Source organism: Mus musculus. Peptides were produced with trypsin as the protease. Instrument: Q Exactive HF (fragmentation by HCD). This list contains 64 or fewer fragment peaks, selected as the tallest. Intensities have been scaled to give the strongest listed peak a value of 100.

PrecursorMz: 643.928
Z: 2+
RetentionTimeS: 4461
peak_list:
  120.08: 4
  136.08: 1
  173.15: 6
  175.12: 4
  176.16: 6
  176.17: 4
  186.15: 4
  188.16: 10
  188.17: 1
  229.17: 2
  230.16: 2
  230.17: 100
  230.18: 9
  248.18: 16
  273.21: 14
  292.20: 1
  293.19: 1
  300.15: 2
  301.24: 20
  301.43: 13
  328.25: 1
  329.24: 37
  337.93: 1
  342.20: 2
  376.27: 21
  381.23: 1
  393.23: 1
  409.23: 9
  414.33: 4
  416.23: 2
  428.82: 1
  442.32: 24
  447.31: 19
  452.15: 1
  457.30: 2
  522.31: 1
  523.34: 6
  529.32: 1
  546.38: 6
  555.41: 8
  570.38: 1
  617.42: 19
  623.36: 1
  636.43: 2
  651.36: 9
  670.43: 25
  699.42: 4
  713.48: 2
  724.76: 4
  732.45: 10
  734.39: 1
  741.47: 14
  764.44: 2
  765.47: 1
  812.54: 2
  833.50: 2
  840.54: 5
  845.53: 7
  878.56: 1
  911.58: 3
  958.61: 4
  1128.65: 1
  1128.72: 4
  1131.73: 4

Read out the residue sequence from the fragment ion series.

A neutral mass of 1285.841 Da follows from the precursor at m/z 643.928 with charge 2+.

Reading from the C-terminal end, the y series starts at water plus a proton (19.018):
y1 376.27: +357.25 = K(+229.16)
y2 447.31: +71.04 = A
y3 546.38: +99.07 = V
y4 617.42: +71.04 = A
y5 732.45: +115.03 = D
y6 845.53: +113.08 = L/I
y7 958.61: +113.08 = L/I
Between the last y ion and the whole peptide (MH+): 328.24 = V with the terminal +229.16

The b series goes from the N-terminus, and its starting value is a proton (1.007):
b1 329.24: +328.23 = V with the terminal +229.16
b2 442.32: +113.08 = L/I
b3 555.41: +113.09 = L/I
b4 670.43: +115.02 = D
b5 741.47: +71.04 = A
b6 840.54: +99.07 = V
b7 911.58: +71.04 = A
Step from the final b ion to the whole peptide (MH+ - H2O): 357.26 = K(+229.16)

Match = [+229.1629]-VILDAVAK[+229.1629], mass (calc.) = 1285.838 Da. The ladders do not distinguish L from I.

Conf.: 99%
Fragment annotation: 230.17 whole tag, 300.15 internal LDA, 301.24 a1, 329.24 b1, 342.20 internal ILD, 376.27 y1, 414.33 a2, 442.32 b2, 447.31 y2, 546.38 y3, 555.41 b3, 617.42 y4, 670.43 b4, 713.48 a5, 732.45 y5, 741.47 b5, 812.54 a6, 840.54 b6, 845.53 y6, 911.58 b7, 958.61 y7